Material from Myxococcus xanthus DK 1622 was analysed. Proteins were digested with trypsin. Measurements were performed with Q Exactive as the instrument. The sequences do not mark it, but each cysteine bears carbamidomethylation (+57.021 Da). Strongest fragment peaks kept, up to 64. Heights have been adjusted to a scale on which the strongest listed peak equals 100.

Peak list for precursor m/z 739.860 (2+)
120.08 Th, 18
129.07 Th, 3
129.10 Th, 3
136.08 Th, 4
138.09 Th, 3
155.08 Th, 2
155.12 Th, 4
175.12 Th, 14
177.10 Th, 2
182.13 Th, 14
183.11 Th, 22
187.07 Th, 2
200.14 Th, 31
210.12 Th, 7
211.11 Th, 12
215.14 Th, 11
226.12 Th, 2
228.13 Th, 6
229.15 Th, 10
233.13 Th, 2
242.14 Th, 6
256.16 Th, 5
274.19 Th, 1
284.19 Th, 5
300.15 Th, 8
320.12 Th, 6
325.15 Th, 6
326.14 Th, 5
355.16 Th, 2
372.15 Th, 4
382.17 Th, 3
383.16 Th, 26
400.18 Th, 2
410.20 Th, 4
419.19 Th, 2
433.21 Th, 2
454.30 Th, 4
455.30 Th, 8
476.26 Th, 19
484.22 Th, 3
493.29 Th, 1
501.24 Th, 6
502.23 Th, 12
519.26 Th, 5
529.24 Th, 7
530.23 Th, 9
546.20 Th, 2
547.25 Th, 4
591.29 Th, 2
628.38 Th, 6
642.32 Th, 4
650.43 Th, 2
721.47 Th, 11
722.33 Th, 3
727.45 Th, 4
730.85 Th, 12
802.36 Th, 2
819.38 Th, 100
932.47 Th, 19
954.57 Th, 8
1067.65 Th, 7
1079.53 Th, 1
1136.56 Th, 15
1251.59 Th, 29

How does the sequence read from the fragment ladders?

The precursor at m/z 739.860, charge 2+, has a neutral mass of 1477.705 Da.

y ladder as read from the C-terminus, with water plus a proton (19.018) as the base:
y1 175.12: +156.10 = R
y2 274.19: +99.07 = V
y4 476.26: +202.07 = a gap consistent with A + M, or D + S
y5 591.29: +115.03 = D
y6 722.33: +131.04 = M
y7 819.38: +97.05 = P
y8 932.47: +113.09 = L/I
y9 1079.53: +147.06 = F
y10 1136.56: +57.03 = G
y11 1251.59: +115.03 = D
Difference between MH+ and the last y ion: 227.12 = a gap consistent with A + R, or L/I + N, or Q + V

b series, read from the N-terminus, starting from a proton (1.007):
b2 228.13: +227.12 = a gap consistent with A + R, or L/I + N, or Q + V
b4 400.18: +172.05 = a gap consistent with D + G
b5 547.25: +147.07 = F

These singly charged ions give only part of the sequence: {227.12}DGFLPMD{202.07}VR. L is written for L/I.

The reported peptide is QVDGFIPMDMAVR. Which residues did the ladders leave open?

Gap 227.12 -> QV (227.127)
Gap 202.07 -> MA (202.078)
Peptide mass: 1477.706 Da (calculated).

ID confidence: 99%
Annotation:
120.08,immonium F
175.12,y1
200.14,a2
210.12,b2-H2O
211.11,b2-NH3
228.13,b2
274.19,y2
320.12,int. DGF
325.15,b3-H2O
326.14,b3-NH3
382.17,b4-H2O
383.16,b4-NH3
400.18,b4
410.20,y7^2
419.19,int. VDGF
433.21,int. DGFI
476.26,y4
519.26,a5
529.24,b5-H2O
530.23,b5-NH3
546.20,int. PMDMA
547.25,b5
591.29,y5
642.32,b6-H2O
722.33,y6
730.85,prec-H2O^2
802.36,y7-NH3
819.38,y7
932.47,y8
1079.53,y9
1136.56,y10
1251.59,y11